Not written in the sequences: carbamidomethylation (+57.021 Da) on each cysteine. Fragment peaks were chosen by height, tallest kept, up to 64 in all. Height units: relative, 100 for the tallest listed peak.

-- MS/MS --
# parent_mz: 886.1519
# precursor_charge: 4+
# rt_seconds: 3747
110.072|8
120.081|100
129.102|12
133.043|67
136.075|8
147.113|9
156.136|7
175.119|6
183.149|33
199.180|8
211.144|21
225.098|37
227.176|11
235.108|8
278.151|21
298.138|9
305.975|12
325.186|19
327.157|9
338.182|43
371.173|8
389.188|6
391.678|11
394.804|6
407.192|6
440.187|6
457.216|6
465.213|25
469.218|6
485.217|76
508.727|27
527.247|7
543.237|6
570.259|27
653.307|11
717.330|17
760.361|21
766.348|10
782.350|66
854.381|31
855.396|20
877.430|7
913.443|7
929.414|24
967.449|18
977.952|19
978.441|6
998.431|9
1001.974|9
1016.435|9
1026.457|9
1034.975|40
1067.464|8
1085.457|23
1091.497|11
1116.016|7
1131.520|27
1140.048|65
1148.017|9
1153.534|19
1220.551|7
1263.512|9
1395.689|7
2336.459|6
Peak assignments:
y1	147.113
y2	278.151
y3	407.192
y4	570.259
y5	717.330
y6	854.381
y8	1153.534
y10	1395.689
y15++	977.952
y16++	1034.975
y17++	1091.497
y18++	1140.048
y18+++	760.361
b2	225.098
b3	338.182
b4	485.217
b6	653.307
b6++	327.157
b7	782.350
b7++	391.678
b8	929.414
b8++	465.213
b9	1016.435
b9++	508.727
b11	1263.512
y1-H2O	129.102
y3-H2O	389.188
y16-NH3++	1026.457
y18-NH3++	1131.520
b9-H2O	998.431
b10-H2O	1085.457
b10-H2O++	543.237
int(PL-CO)	183.149
int(PL)	211.144
int(FS)	235.108
int(PAE)	298.138
int(PLN)	325.186
int(CPL)	371.173
int(PLNSD)	527.247
imm H	110.072
imm F	120.081
imm C(cam)	133.043
imm Y	136.075
Peptide: SHIM(+15.99)PAEFSSCPLNSDEEVNKWLHFYEMK, 99%
PTMs: oxidation on M4
Formula: C157H229N39O49S3
Theoretical neutral mass: 3540.5788 Da
Intensity explained: 85%
Cleavages seen: 19 of 28
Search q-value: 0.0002
Taxon: Homo sapiens
Order not fixed by the main ion series: S1-H2, P5-A6, S10-C11, S15-V19, N20-K21, W22-L23

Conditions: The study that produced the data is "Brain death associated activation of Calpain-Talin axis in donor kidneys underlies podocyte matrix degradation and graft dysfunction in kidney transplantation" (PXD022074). organism=Homo sapiens. The sample: run type: fraction series; material: kidney cortex biopsy, pooled; fraction: gel slice 16. Protease used: trypsin. Instrument for these spectra: Q Exactive HF.